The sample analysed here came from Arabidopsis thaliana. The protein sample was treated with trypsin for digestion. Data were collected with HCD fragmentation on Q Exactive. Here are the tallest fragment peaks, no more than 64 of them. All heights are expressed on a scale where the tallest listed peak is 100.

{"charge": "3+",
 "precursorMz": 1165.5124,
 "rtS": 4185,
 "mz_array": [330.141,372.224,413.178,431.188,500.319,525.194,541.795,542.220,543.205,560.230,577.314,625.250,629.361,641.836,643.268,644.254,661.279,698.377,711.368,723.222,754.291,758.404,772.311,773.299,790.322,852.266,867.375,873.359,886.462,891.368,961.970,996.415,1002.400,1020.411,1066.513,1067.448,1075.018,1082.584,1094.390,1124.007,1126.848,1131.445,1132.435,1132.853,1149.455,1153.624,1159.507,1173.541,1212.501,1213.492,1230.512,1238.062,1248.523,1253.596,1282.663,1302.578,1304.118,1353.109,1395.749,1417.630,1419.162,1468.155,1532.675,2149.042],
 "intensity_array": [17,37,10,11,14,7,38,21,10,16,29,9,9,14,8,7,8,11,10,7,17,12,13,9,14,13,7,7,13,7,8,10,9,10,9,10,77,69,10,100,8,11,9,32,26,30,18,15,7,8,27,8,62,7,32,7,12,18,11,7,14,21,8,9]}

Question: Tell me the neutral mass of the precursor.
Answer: 3493.515 Da, where the mass equals 3 times (m/z − 1.00728).

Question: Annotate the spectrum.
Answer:
m/z 372.22: y3
m/z 500.32: y4
m/z 629.36: y5
m/z 758.40: y6
m/z 886.46: y7
m/z 1082.58: y9
m/z 541.80: y9(2+)
m/z 1153.62: y10
m/z 577.31: y10(2+)
m/z 1282.66: y11
m/z 641.84: y11(2+)
m/z 1395.75: y12
m/z 698.38: y12(2+)
m/z 1124.01: y19(2+)
m/z 1173.54: y20(2+)
m/z 1238.06: y21(2+)
m/z 1302.58: y22(2+)
m/z 1353.11: y23(2+)
m/z 1417.63: y24(2+)
m/z 1468.16: y25(2+)
m/z 1532.68: y26(2+)
m/z 330.14: b4
m/z 431.19: b5
m/z 560.23: b6
m/z 661.28: b7
m/z 790.32: b8
m/z 891.37: b9
m/z 1020.41: b10
m/z 1149.46: b11
m/z 1248.52: b12
m/z 961.97: y17-H3PO4(2+)
m/z 2149.04: y19-H3PO4
m/z 1075.02: y19-H3PO4(2+)
m/z 1253.60: y22-H3PO4(2+)
m/z 1304.12: y23-H3PO4(2+)
m/z 1419.16: y25-H3PO4(2+)
m/z 413.18: b5-H2O
m/z 542.22: b6-H2O
m/z 543.21: b6-NH3
m/z 643.27: b7-H2O
m/z 644.25: b7-NH3
m/z 772.31: b8-H2O
m/z 773.30: b8-NH3
m/z 873.36: b9-H2O
m/z 1002.40: b10-H2O
m/z 1131.45: b11-H2O
m/z 1132.44: b11-NH3
m/z 1230.51: b12-H2O
m/z 1132.85: p-H3PO4(3+)
m/z 1159.51: p-H2O(3+)
m/z 711.37: int(PVQEEK)
m/z 723.22: int(PEAS[Phospho]EE)

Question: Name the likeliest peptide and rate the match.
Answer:
1. TGGNTETETEEVPEAS[Phospho]EEEIEAPVQEEKPQK | 0.99